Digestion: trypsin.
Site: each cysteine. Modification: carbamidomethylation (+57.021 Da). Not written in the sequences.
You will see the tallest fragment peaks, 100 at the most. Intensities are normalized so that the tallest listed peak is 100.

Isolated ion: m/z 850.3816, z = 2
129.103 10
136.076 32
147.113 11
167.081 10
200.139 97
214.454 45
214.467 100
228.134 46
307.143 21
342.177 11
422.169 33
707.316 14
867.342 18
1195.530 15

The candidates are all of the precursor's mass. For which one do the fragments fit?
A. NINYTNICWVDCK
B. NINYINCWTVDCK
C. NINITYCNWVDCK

A, that is, NINYTNICWVDCK. Matches (b and y ions) = 8 for A, 6 for B and 6 for C.

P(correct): 0.99
Peaks accounted for: 147.113 y1+ | 307.143 y2+ | 422.169 y3+ | 707.316 y5+ | 867.342 y6+ | 1195.530 y9+ | 228.134 b2+ | 342.177 b3+ | 129.103 y1-H2O+ | 200.139 a2+ | 136.076 Y immonium